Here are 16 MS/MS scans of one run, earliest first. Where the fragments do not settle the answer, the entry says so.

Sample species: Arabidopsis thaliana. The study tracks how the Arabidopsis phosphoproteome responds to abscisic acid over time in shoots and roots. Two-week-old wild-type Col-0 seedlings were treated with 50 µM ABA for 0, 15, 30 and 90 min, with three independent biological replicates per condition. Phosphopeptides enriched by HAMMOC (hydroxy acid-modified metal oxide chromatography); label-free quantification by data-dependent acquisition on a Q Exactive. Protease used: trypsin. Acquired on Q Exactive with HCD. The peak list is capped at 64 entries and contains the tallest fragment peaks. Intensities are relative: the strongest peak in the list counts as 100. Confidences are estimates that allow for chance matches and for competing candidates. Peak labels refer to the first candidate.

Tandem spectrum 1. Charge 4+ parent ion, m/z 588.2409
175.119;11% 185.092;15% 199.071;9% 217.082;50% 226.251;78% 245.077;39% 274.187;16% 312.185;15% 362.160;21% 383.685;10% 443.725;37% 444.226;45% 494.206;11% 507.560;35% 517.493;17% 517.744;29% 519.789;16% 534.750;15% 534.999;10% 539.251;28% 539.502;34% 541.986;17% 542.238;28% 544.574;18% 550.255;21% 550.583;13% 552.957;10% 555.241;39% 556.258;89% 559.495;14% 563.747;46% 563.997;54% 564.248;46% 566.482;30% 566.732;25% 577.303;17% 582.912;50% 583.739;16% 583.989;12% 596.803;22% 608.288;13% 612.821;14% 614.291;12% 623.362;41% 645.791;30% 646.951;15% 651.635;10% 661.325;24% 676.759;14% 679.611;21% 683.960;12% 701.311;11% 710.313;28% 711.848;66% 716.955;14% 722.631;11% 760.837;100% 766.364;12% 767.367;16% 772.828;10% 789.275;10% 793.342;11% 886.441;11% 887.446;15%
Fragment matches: 175.119 is y1, 185.092 is b2, 312.185 is y5²⁺, 507.560 is y13³⁺, 519.789 is y9²⁺, 563.747 is precursor-H3PO4⁴⁺, 563.997 is precursor-H3PO4⁴⁺ iso1, 564.248 is precursor-H3PO4⁴⁺ iso2, 566.482 is y19⁴⁺, 566.732 is y19⁴⁺ iso1, 577.303 is y10²⁺, 583.739 is precursor-H2O⁴⁺, 583.989 is precursor-NH3⁴⁺, 612.821 is y11²⁺, 623.362 is y5, 679.611 is y17³⁺, 711.848 is y13-H3PO4²⁺, 760.837 is y13²⁺
Best hit: SPEPHDS(ph)S(ph)EADSAEKPTHIR (0.55); S(ph)PEPHDSS(ph)EADSAEKPTHIR (0.20); S(ph)PEPHDS(ph)SEADSAEKPTHIR (0.10)
Positional isomers that this scan does not fully resolve.

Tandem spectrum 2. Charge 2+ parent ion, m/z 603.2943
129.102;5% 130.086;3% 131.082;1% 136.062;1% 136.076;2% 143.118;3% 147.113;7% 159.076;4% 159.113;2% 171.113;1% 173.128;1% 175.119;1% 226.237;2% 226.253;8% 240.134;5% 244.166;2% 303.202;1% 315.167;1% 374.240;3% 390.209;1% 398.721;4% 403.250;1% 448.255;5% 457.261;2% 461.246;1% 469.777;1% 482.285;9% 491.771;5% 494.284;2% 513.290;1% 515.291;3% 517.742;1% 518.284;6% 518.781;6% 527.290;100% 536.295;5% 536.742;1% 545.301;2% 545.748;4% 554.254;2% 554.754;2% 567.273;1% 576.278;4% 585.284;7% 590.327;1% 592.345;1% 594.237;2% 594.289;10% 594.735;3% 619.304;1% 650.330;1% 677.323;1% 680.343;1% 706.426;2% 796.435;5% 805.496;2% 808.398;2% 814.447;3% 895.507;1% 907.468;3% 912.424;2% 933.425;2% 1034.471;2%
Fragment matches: nothing assigned
Best hit: no confident match

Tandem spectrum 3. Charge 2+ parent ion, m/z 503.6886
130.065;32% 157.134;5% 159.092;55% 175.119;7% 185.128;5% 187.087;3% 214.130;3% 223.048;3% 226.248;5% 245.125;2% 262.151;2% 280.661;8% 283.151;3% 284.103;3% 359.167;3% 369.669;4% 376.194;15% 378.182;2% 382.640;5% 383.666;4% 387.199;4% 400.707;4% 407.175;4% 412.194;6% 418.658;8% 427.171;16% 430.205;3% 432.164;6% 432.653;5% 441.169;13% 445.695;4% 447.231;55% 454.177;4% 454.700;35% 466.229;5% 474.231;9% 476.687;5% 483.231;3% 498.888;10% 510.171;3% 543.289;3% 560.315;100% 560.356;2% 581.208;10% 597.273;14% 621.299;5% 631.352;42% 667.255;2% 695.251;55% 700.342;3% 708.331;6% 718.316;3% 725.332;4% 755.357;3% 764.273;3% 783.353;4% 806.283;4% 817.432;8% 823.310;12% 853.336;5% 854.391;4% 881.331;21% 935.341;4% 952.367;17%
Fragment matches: 175.119 is y1, 387.199 is y3, 454.700 is precursor-H3PO4²⁺, 474.231 is y4, 621.299 is y5, 708.331 is y6
Best hit: S(ph)MSFSPDR (0.90)

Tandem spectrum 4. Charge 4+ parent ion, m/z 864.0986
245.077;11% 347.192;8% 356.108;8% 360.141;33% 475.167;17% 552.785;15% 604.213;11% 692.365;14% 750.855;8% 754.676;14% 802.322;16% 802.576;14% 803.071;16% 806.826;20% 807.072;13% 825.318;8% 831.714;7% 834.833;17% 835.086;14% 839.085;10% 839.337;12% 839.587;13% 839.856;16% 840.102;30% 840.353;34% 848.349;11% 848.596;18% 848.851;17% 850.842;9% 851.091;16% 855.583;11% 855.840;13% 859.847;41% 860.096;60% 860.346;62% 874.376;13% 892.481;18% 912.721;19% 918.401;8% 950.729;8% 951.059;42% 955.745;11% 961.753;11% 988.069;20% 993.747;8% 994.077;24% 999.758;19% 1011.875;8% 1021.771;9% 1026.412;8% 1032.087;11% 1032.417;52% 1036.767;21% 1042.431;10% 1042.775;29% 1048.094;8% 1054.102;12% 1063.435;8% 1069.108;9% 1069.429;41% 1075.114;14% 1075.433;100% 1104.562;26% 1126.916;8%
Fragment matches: 347.192 is y3, 360.141 is b3, 475.167 is b4, 552.785 is y10²⁺, 604.213 is b5, 692.365 is y6, 750.855 is y13²⁺, 754.676 is y19³⁺, 859.847 is precursor-NH3⁴⁺, 860.096 is precursor-NH3⁴⁺ iso1, 860.346 is precursor-NH3⁴⁺ iso2, 874.376 is y22³⁺, 892.481 is y8, 912.721 is y23³⁺, 950.729 is y24³⁺, 993.747 is y25³⁺, 994.077 is y25³⁺ iso1, 1032.087 is y26³⁺, 1104.562 is y10
Best hit: TEEDENDDEDHEHKDDKTS(ph)PDSIVM(ox)VEAK (0.80); TEEDENDDEDHEHKDDKT(ph)SPDSIVM(ox)VEAK (0.10)
Positional isomers that this scan does not fully resolve.

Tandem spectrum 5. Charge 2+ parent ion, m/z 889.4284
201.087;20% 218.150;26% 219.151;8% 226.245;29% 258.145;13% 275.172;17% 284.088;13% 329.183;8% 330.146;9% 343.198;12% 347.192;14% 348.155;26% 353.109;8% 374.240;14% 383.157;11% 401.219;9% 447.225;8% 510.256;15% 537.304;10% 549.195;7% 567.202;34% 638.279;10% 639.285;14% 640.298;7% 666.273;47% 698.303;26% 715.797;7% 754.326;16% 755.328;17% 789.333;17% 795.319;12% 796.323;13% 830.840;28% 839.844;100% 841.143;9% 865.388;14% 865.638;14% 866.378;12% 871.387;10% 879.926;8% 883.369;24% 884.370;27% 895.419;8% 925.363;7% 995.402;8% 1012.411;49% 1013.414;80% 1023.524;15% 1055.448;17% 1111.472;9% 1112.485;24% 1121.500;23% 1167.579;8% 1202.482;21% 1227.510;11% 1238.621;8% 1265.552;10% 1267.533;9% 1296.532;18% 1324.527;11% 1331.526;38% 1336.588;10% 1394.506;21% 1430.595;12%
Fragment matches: 343.198 is b4, 866.378 is y8, 1023.524 is y11-H3PO4, 1121.500 is y11, 1167.579 is y13-H3PO4, 1238.621 is y14-H3PO4, 1265.552 is y13, 1336.588 is y14
Best hit: TVAAVAGSPGTPTT(ph)PGSAR (0.45); TVAAVAGSPGTPTTPGS(ph)AR (0.30); TVAAVAGSPGTPT(ph)TPGSAR (0.15)
Positional isomers that this scan does not fully resolve.
Probable co-eluting peptide: EAFVEM(ox)C(cam)NDEYVQK, charge 2, m/z 889.37; its peaks: 201.087 is b2, 275.172 is y2, 348.155 is b3, 374.240 is y3, 447.225 is b4, 537.304 is y4, 895.419 is y7, 1055.448 is y8, 1202.482 is y9, 1331.526 is y10, 1430.595 is y11

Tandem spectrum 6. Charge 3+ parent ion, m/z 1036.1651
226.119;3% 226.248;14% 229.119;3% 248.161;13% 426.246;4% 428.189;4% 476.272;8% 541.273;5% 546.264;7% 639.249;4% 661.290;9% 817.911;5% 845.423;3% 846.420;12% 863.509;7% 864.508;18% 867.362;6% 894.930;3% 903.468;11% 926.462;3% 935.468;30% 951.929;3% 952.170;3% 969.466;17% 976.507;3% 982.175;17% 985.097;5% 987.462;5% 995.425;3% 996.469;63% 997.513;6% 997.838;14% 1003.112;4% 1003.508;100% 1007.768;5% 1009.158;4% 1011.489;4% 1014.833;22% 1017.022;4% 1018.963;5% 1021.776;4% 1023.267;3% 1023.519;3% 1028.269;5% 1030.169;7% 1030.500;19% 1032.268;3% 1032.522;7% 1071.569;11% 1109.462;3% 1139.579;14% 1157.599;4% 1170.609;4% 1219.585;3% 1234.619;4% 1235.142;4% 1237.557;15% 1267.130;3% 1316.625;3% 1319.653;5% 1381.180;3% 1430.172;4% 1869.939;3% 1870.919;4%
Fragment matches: 229.119 is int. EV, 248.161 is y2, 426.246 is b4-H3PO4, 476.272 is y4, 541.273 is b5-H3PO4, 639.249 is b5, 846.420 is y8, 867.362 is b7, 903.468 is y17-CH4SO²⁺, 926.462 is y17-H2O²⁺, 935.468 is y17²⁺, 969.466 is b17-H3PO4²⁺, 995.425 is b8, 1003.508 is precursor-H3PO4³⁺, 1011.489 is b9-H3PO4, 1014.833 is precursor-CH4SO³⁺, 1030.169 is precursor-H2O³⁺, 1030.500 is precursor-H2O³⁺ iso1, 1071.569 is y10, 1109.462 is b9, 1139.579 is b10-H3PO4, 1234.619 is y22²⁺, 1237.557 is b10, 1267.130 is b23-H3PO4²⁺, 1319.653 is y12, 1381.180 is b25-H3PO4²⁺, 1430.172 is b25²⁺, 1869.939 is y17
Best hit: S(ph)RLSDEVQNKPPEQVTM(ox)PKPGTDVETK (0.65); SRLS(ph)DEVQNKPPEQVTM(ox)PKPGTDVETK (0.25)
Positional isomers that this scan does not fully resolve.

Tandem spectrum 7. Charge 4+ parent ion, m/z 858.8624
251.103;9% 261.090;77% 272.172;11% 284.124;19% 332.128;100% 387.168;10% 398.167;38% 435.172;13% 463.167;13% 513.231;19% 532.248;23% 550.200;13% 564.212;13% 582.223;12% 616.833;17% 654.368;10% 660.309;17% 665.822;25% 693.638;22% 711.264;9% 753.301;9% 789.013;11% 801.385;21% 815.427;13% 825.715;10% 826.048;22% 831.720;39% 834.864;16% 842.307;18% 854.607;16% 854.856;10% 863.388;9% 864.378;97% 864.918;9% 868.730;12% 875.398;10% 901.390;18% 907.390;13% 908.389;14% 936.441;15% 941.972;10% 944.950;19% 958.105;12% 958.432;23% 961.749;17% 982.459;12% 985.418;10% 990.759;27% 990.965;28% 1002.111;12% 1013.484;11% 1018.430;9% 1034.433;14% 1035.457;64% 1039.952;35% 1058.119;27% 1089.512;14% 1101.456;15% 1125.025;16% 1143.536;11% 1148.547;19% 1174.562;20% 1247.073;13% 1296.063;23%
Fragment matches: 251.103 is int. SY, 261.090 is b2, 272.172 is y2, 332.128 is b3, 435.172 is a4, 463.167 is b4, 513.231 is int. PETNA, 550.200 is b5, 616.833 is y11-H3PO4²⁺, 654.368 is y5, 665.822 is y11²⁺, 693.638 is y17³⁺, 789.013 is y20³⁺, 815.427 is y14-H3PO4²⁺, 842.307 is b7, 854.607 is precursor-NH3⁴⁺, 854.856 is precursor-NH3⁴⁺ iso1, 864.378 is y22³⁺, 907.390 is y23³⁺, 961.749 is y24³⁺, 990.759 is y25³⁺, 990.965 is y17-H3PO4²⁺, 1034.433 is y26³⁺, 1039.952 is y17²⁺, 1058.119 is y27³⁺, 1247.073 is y22-H3PO4²⁺, 1296.063 is y22²⁺
Best hit: MEAMSYEPETNAPSS(ph)PYHPAGNRT(ph)PERPR (0.75); MEAMSYEPETNAPS(ph)SPYHPAGNRT(ph)PERPR (0.15)
Positional isomers that this scan does not fully resolve.

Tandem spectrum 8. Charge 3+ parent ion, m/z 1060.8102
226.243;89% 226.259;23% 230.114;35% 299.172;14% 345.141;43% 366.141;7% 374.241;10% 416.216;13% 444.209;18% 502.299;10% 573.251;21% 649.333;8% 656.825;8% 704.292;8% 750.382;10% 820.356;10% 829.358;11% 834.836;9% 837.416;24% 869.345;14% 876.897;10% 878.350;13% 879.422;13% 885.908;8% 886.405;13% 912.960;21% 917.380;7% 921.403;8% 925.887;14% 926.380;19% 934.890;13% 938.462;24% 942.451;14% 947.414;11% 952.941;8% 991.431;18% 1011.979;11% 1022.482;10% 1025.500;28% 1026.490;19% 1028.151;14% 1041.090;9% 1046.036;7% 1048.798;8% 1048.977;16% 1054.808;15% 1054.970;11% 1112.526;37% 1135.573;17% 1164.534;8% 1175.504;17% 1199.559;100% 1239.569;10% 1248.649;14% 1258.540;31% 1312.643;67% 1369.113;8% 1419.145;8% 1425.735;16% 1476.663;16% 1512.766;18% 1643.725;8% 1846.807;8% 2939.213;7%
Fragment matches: 230.114 is b2, 345.141 is b3, 374.241 is y3, 416.216 is a4, 444.209 is b4, 502.299 is y4, 573.251 is b5, 649.333 is y5, 656.825 is y12²⁺, 704.292 is b6, 750.382 is y6, 829.358 is b15-H3PO4²⁺, 834.836 is b14²⁺, 837.416 is y7, 869.345 is b15-H2O²⁺, 878.350 is b15²⁺, 885.908 is b16-H3PO4²⁺, 886.405 is b16-H3PO4²⁺ iso1, 912.960 is y17²⁺, 925.887 is b16-H2O²⁺, 926.380 is b16-NH3²⁺, 934.890 is b16²⁺, 938.462 is y8, 942.451 is b17-H3PO4²⁺, 947.414 is b8, 991.431 is b17²⁺, 1025.500 is y9, 1028.151 is precursor-H3PO4³⁺, 1054.808 is precursor-H2O³⁺, 1112.526 is y10, 1175.504 is b10, 1199.559 is y11, 1248.649 is y12-CH4SO, 1258.540 is b11-H3PO4, 1312.643 is y12, 1369.113 is y24²⁺, 1425.735 is y13, 1512.766 is y14
Best hit: TQDVEMKDNNT(ph)PSQSIISSSTSTM(ox)QNLK (0.85); TQDVEMKDNNTPS(ph)QSIISSSTSTM(ox)QNLK (0.10)
Positional isomers that this scan does not fully resolve.

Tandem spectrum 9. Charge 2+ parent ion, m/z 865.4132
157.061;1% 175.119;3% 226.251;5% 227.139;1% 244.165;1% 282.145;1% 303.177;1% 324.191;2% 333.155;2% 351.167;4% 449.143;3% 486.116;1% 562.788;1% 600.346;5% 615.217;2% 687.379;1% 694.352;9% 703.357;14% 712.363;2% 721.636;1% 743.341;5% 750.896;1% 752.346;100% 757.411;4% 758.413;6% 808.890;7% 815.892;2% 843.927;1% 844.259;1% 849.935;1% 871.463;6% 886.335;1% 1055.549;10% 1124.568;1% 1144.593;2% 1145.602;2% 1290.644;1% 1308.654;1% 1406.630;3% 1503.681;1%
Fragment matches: 175.119 is y1, 227.139 is b2, 282.145 is int. PPS, 303.177 is y2, 324.191 is b3, 449.143 is int. PPSS(ph), 562.788 is y11-H3PO4²⁺, 600.346 is y5, 687.379 is y6, 703.357 is y14-H3PO4²⁺, 743.341 is y14-H2O²⁺, 752.346 is y14²⁺, 808.890 is y15²⁺, 871.463 is y8, 1055.549 is y10, 1124.568 is y11-H3PO4, 1308.654 is y13-H3PO4, 1406.630 is y13, 1503.681 is y14
Best hit: (ac)-ALPPSS(ph)PSPSSPSLQR (0.98)

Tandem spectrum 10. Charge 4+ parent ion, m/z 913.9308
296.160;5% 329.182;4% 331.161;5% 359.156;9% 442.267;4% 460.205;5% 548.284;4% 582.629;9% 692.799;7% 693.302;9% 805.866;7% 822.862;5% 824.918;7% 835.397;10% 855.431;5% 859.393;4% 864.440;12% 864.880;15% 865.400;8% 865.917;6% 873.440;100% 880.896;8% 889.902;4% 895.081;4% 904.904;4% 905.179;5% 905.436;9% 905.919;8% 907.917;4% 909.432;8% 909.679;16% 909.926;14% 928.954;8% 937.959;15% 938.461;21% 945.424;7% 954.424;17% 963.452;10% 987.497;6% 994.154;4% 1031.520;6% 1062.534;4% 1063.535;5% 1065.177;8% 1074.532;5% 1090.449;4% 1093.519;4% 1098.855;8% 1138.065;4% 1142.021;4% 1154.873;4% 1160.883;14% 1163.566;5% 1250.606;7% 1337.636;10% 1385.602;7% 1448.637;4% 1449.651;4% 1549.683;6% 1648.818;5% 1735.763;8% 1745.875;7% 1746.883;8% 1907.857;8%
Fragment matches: 296.160 is int. PPT, 329.182 is int. TVQ, 331.161 is a4, 359.156 is b4, 460.205 is b5, 548.284 is y4, 582.629 is y16³⁺, 824.918 is y15²⁺, 835.397 is y7, 864.440 is y16-H2O²⁺, 873.440 is y16²⁺, 880.896 is b18-H2O²⁺, 889.902 is b18²⁺, 909.432 is precursor-H2O⁴⁺, 909.679 is precursor-NH3⁴⁺, 909.926 is precursor-NH3⁴⁺ iso1, 928.954 is y17-H2O²⁺, 937.959 is y17²⁺, 938.461 is y17²⁺ iso1, 954.424 is b19²⁺, 963.452 is y8, 987.497 is y18²⁺, 1062.534 is y9, 1063.535 is y9 iso1, 1065.177 is y30³⁺, 1074.532 is y20²⁺, 1090.449 is b11, 1098.855 is y31³⁺, 1160.883 is y33³⁺, 1163.566 is y10, 1250.606 is y11, 1337.636 is y12, 1648.818 is y15, 1745.875 is y16, 1746.883 is y16 iso1, 1907.857 is b19
Best hit: TAGETSEEDGLKTDASSVEPPTLSSTVQSEAYHTK (0.90)

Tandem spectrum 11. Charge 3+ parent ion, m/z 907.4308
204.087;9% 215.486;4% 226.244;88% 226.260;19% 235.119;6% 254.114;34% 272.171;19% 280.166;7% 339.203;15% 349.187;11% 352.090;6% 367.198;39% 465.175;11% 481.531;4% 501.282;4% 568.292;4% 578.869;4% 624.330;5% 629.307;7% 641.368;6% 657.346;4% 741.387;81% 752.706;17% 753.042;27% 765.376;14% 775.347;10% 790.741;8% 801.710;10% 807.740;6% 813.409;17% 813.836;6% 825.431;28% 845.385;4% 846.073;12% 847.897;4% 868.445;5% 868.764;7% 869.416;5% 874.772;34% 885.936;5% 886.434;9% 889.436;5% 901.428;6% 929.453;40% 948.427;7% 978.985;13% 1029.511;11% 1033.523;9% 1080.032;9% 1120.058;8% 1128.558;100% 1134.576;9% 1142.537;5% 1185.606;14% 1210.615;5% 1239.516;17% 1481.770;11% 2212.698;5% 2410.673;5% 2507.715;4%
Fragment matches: 235.119 is int. PH, 254.114 is b3-H3PO4, 272.171 is y2, 352.090 is b3, 367.198 is b4-H3PO4, 465.175 is b4, 624.330 is y11²⁺, 629.307 is y5, 657.346 is int. PHLTHA, 741.387 is y13²⁺, 825.431 is y7, 845.385 is b8-H2O, 874.772 is precursor-H3PO4³⁺, 885.936 is y16²⁺, 886.434 is y16²⁺ iso1, 901.428 is precursor-H2O³⁺, 929.453 is y17²⁺, 948.427 is b18²⁺, 978.985 is y18²⁺, 1029.511 is y19²⁺, 1033.523 is y9, 1080.032 is y20²⁺, 1120.058 is y21-NH3²⁺, 1128.558 is y21²⁺, 1134.576 is y10, 1239.516 is b12, 1481.770 is y13
Best hit: S(ph)PSLPTTVSSSDPHLTHAPVPMEPR (0.85); SPS(ph)LPTTVSSSDPHLTHAPVPMEPR (0.10)
Positional isomers that this scan does not fully resolve.

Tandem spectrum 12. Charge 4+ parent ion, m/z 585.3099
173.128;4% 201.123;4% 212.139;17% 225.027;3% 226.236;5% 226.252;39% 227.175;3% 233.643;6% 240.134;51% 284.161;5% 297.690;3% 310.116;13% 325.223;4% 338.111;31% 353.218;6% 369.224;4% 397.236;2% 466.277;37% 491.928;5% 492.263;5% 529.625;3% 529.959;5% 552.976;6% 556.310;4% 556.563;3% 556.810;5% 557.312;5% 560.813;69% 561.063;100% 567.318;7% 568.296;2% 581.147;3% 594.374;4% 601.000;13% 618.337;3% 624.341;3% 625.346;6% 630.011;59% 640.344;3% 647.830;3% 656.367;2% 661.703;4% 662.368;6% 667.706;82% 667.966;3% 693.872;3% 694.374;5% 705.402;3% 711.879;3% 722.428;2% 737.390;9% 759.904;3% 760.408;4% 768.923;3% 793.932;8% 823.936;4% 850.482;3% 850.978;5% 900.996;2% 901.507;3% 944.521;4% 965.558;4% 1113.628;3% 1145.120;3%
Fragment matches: nothing assigned
Best hit: no confident match

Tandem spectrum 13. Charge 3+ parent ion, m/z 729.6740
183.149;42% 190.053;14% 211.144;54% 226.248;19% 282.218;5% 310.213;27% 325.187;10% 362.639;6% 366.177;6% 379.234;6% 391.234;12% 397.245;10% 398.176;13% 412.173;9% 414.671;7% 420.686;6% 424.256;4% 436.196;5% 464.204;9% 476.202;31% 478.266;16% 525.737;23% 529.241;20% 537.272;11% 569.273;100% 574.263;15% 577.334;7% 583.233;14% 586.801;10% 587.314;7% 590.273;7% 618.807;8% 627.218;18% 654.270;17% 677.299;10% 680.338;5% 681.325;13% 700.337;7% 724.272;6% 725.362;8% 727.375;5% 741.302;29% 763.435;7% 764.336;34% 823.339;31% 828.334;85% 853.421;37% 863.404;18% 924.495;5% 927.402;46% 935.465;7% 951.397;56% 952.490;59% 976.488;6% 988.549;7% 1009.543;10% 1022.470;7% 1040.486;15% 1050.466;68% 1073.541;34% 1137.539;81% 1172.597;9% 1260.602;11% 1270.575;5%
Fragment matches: 183.149 is int. PL-CO, 211.144 is int. PL, 310.213 is int. VPL, 325.187 is int. PVQ, 362.639 is y6-NH3²⁺, 397.245 is int. PLVS, 414.671 is y7²⁺, 424.256 is int. PVQV, 436.196 is y3, 464.204 is y8²⁺, 537.272 is y10-CH4SO²⁺, 569.273 is y10²⁺, 583.233 is y4, 590.273 is y5-CH4SO, 618.807 is y11²⁺, 627.218 is b5, 654.270 is y5, 677.299 is y6-CH4SO, 724.272 is b6, 741.302 is y6, 764.336 is y7-CH4SO, 823.339 is b7, 828.334 is y7, 863.404 is y8-CH4SO, 927.402 is y8, 951.397 is b8, 976.488 is y9-CH4SO, 1022.470 is y9-H2O, 1040.486 is y9, 1050.466 is b9, 1073.541 is y10-CH4SO, 1137.539 is y10, 1260.602 is b11
Best hit: Y(ph)PQSAPVQVPLVSSAM(ox)M(ox)NR (0.55); YPQS(ph)APVQVPLVSSAM(ox)M(ox)NR (0.35); PYQS(ph)APVQVPLVSSAM(ox)M(ox)NR (0.05)

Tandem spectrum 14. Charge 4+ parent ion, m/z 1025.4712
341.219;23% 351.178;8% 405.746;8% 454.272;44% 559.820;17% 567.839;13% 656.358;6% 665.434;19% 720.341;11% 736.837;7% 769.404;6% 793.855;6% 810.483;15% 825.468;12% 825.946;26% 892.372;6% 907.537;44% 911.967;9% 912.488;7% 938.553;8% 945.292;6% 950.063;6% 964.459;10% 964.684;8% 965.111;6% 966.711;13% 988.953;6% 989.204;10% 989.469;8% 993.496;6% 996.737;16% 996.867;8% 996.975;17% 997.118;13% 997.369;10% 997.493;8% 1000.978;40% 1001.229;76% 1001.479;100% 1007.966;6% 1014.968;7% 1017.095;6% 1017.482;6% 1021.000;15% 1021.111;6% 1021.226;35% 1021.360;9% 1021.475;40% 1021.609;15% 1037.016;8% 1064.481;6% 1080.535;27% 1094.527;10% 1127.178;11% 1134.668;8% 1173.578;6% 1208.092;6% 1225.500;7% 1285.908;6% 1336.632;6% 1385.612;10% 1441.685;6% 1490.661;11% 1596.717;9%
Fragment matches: 656.358 is y11²⁺, 720.341 is b6, 736.837 is b12²⁺, 769.404 is y13²⁺, 793.855 is b13²⁺, 825.946 is y14²⁺, 911.967 is y16²⁺, 993.496 is y17²⁺, 1000.978 is precursor-H3PO4⁴⁺, 1001.229 is precursor-H3PO4⁴⁺ iso1, 1001.479 is precursor-H3PO4⁴⁺ iso2, 1021.226 is precursor-NH3⁴⁺, 1021.475 is precursor-NH3⁴⁺ iso1, 1037.016 is y18²⁺, 1080.535 is y19²⁺, 1127.178 is y29³⁺, 1173.578 is y21²⁺, 1208.092 is y22-H3PO4²⁺
Best hit: FPSMEKPQFDHQNS(ph)SVSSYGDLPELQRPETSPLDR (0.75); FPSMEKPQFDHQNSS(ph)VSSYGDLPELQRPETSPLDR (0.15)
Positional isomers that this scan does not fully resolve.

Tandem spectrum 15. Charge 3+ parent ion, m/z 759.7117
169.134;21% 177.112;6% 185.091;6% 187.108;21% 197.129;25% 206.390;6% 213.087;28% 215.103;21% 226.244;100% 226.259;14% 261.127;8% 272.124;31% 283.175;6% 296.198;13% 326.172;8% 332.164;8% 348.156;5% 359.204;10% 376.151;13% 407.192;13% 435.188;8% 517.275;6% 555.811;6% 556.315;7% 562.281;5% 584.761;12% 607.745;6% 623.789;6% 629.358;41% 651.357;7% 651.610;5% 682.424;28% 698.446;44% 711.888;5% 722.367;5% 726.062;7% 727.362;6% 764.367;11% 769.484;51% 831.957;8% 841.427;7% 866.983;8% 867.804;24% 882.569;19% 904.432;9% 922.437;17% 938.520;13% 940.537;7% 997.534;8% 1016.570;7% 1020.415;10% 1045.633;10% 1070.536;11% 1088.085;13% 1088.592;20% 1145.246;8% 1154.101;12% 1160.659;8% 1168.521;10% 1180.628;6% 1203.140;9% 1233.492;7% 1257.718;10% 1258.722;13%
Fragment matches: 197.129 is b2-CH4SO, 261.127 is b2, 326.172 is int. PEV, 332.164 is b3, 376.151 is int. PDY, 629.358 is y11²⁺, 698.446 is y6, 764.367 is b7-H3PO4, 769.484 is y7, 882.569 is y8, 922.437 is b9-H3PO4, 1020.415 is b9, 1045.633 is y9, 1160.659 is y10, 1257.718 is y11, 1258.722 is y11 iso1
Best hit: M(ox)LAYS(ph)TVGTPDYIAPEVLLK (0.60); M(ox)LAYST(ph)VGTPDYIAPEVLLK (0.30); M(ox)LAYSTVGT(ph)PDYIAPEVLLK (0.05)
Positional isomers that this scan does not fully resolve.

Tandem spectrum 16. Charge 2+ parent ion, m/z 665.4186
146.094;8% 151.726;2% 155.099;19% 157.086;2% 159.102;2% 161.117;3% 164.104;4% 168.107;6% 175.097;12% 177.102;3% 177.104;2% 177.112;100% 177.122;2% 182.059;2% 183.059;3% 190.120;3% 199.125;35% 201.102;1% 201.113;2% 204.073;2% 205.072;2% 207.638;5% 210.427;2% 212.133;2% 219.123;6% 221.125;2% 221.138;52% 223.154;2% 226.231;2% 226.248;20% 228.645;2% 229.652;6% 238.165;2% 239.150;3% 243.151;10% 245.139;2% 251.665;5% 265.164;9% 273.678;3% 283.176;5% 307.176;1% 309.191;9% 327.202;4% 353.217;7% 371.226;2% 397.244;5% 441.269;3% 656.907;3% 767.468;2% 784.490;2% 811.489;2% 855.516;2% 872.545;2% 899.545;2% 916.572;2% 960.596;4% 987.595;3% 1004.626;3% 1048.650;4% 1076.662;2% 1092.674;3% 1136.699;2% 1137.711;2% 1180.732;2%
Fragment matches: nothing assigned
Best hit: no confident match